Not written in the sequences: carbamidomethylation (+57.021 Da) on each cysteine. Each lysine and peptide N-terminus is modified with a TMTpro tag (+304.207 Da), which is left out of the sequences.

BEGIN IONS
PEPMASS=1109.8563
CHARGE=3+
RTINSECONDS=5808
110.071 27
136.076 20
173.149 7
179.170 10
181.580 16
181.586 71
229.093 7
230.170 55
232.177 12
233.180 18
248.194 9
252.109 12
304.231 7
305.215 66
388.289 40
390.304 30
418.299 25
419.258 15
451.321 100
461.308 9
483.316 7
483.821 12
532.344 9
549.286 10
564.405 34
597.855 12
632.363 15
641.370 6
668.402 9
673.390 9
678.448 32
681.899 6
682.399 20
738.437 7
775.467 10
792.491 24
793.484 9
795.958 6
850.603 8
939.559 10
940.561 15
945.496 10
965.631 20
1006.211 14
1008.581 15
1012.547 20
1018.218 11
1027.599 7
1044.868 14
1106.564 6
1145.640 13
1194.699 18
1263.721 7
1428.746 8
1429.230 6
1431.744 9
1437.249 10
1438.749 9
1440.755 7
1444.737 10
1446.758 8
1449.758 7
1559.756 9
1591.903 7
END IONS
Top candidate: IKDNDS[Phospho]VIDS[Phospho]DNHS[Phospho]FNNLK [near certain]
Theoretical neutral mass: 3326.5444 Da
Mass error: +0.8 ppm
Intensity explained: 48%
Backbone bonds with an ion: 10 of 18
Taxon: Plasmodium falciparum
Neutral mass: 3326.547 Da
Labelled peaks:
110.071: imm H
229.093: NN internal
252.109: NH internal
305.215: cleaved tag
390.304: a_1
418.299: b_1
451.321: y_1
483.316: b_3^2+
564.405: y_2
597.855: b_5^2+
632.363: b_6-H3PO4^2+
678.448: y_3
681.899: b_7-H3PO4^2+
738.437: b_8-H3PO4^2+
775.467: y_4-NH3
792.491: y_4
795.958: b_9-H3PO4^2+
850.603: b_2
939.559: y_5
965.631: b_3
1008.581: y_6-H3PO4
1106.564: y_6
1145.640: y_7-H3PO4
1194.699: b_5
1263.721: b_6-H3PO4

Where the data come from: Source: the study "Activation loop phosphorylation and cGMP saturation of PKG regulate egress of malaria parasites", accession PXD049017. The origin of the sample is Plasmodium falciparum 3D7. The sample: strain: 3D7; material: schizonts; treatment: compound 2 for 2 h then washout for 15 min; extract: phosphopeptides (SMOAC TiO2 and Fe-NTA), high pH reversed-phase fraction; tmt mix: PKG-GFP control, pkg T695A and pkg T695E lines (rapamycin treated), 3 biological x 2 technical replicates; fraction: 4. Digestion of the proteins employed trypsin. Instrument and fragmentation method: Orbitrap Eclipse, HCD.